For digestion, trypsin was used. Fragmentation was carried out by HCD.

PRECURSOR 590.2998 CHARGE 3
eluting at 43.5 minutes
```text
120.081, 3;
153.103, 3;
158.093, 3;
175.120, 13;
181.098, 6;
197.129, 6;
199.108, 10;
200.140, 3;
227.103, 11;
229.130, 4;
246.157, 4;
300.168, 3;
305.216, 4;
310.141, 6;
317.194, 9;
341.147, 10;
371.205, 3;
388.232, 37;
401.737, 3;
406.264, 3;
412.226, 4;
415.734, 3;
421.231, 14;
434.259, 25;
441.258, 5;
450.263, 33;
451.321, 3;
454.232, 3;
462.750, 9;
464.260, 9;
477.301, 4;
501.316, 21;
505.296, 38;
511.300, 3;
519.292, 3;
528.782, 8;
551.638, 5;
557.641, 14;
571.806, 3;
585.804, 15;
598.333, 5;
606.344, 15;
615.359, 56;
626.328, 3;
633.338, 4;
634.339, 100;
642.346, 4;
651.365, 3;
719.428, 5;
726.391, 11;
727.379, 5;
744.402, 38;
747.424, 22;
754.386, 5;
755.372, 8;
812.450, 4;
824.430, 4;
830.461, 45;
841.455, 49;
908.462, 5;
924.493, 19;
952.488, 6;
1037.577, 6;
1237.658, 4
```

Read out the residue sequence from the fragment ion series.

The precursor appears at m/z 590.2998 with charge 3+; its neutral mass is 1767.878 Da.

Series: y; read from: C-terminus; start: water plus a proton (19.018):
y1 175.120: +156.102 = R
y2 246.157: +71.037 = A
y3 317.194: +71.037 = A
y4 388.232: +71.038 = A
y5 501.316: +113.084 = L/I
y6 615.359: +114.043 = N
y7 744.402: +129.043 = E
y8 841.455: +97.053 = P
Step from the final y ion to the whole peptide (MH+): 927.43 = unidentified residues

The b series is read from the N-terminus and starts from a proton (1.007):
b1 434.259: +433.252 = E with the terminal +304.21
b2 505.296: +71.037 = A
b3 634.339: +129.043 = E
b4 747.424: +113.085 = L/I

Between the cleavages of b 747.424 and y 841.455, by the precursor mass: 181.01 = T(+79.97)

The matched sequence, [TMTpro]-EAELT[Phospho]PENIAAAR, has a theoretical mass of 1767.873 Da. The steps do not tell L from I, so the letters chosen there are not shown by the ladders.

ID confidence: near certain
Annotation: 158.09 -> y1-NH3 | 175.12 -> y1 | 199.11 -> int(PE-CO) | 227.10 -> int(PE) | 229.13 -> y2-NH3 | 246.16 -> y2 | 300.17 -> y3-NH3 | 305.22 -> tag ion | 317.19 -> y3 | 341.15 -> int(PEN) | 371.21 -> y4-NH3 | 388.23 -> y4 | 406.26 -> a1 | 412.23 -> y8-H2O++ | 421.23 -> y8++ | 434.26 -> b1 | 454.23 -> int(PENI) | 462.75 -> y9-H3PO4++ | 477.30 -> a2 | 501.32 -> y5 | 505.30 -> b2 | 519.29 -> y10-H3PO4++ | 557.64 -> precursor-H3PO4+++ | 598.33 -> y6-NH3 | 606.34 -> a3 | 615.36 -> y6 | 634.34 -> b3 | 719.43 -> a4 | 726.39 -> y7-H2O | 727.38 -> y7-NH3 | 744.40 -> y7 | 747.42 -> b4 | 824.43 -> y8-NH3 | 830.46 -> b5-H3PO4 | 841.46 -> y8 | 924.49 -> y9-H3PO4 | 1037.58 -> y10-H3PO4 | 1237.66 -> y12-H3PO4